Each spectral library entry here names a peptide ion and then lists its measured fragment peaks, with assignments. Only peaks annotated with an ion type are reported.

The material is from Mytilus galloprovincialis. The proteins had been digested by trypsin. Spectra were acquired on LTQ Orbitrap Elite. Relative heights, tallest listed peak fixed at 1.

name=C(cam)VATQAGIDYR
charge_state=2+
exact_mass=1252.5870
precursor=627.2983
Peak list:
(133.042,0.16) (a1)
(136.075,0.09) (immonium Y)
(158.092,0.05) (y1-NH3)
(175.118,0.18) (y1)
(200.102,0.03) (internal QA)
(232.110,1.00) (a2)
(260.105,0.18) (b2)
(283.139,0.04) (internal ATQ-H2O)
(286.138,0.03) (internal GID)
(301.149,0.03) (internal ATQ)
(321.154,0.10) (y2-NH3)
(331.142,0.05) (b3)
(338.181,0.58) (y2)
(436.181,0.03) (y3-NH3)
(453.207,0.03) (y3)
(623.311,0.06) (y5)
(694.350,0.12) (y6)
(805.377,0.04) (y7-NH3)
(822.407,0.04) (y7)
(923.455,0.08) (y8)
(994.491,0.15) (y9)
Assignment confidence: almost certain, 99%

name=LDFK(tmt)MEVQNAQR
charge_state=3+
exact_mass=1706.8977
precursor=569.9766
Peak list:
(104.053,0.09) (immonium M)
(120.082,0.43) (immonium F)
(158.093,0.07) (y1-NH3)
(175.120,0.23) (y1)
(201.124,0.24) (a2)
(229.120,0.20) (b2)
(230.172,1.00) (cleaved tag)
(286.153,0.10) (y2-NH3)
(314.147,0.09) (internal QNA)
(374.217,0.09) (y3)
(471.234,0.08) (y4-NH3)
(488.261,0.16) (y4)
(599.293,0.12) (y5-NH3)
(616.320,0.34) (y5)
(620.364,0.42) (internal DFK(tmt))
(705.455,0.07) (a4)
(715.389,0.49) (y6)
(733.450,0.15) (b4)
(844.432,0.26) (y7)
(975.472,0.19) (y8)
Assignment confidence: almost certain, 99%